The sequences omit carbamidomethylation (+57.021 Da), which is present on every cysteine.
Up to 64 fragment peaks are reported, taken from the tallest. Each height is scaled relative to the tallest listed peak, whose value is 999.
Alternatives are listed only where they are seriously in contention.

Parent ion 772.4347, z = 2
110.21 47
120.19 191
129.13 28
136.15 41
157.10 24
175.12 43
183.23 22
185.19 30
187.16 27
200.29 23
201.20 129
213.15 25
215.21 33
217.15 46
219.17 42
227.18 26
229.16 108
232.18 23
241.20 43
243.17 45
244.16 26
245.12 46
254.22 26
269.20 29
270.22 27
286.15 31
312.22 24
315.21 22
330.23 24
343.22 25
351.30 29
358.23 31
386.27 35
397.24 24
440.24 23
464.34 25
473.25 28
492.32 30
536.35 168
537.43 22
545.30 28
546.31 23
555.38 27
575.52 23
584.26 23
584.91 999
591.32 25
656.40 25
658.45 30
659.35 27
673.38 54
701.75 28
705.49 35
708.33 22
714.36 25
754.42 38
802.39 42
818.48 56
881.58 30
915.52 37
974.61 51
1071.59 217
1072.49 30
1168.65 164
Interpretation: DIFPPGVLNVLFGR [50%]; alternatively DIFPPGVINVLFGR [50%]
Marked peaks for the leading candidate:
175.12: y1
232.18: y2
492.32: y4
591.32: y5
705.49: y6
818.48: y7
974.61: y9
1071.59: y10
536.35: y10(2+)
1168.65: y11
584.91: y11(2+)
658.45: y12(2+)
229.16: b2
473.25: b4
157.10: y1-18
358.23: b3-18
708.33: b7-18
201.20: a2
120.19: Imm-F
1072.49: y10+i

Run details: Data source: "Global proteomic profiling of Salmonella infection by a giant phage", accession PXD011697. Sample conditions: organism: Salmonella enterica serovar Typhimurium; material: cells; medium: M9CA medium with glucose. Digest: trypsin. Analysis was carried out on Orbitrap Fusion Lumos. Expect fragment mass errors of up to 0.5 m/z.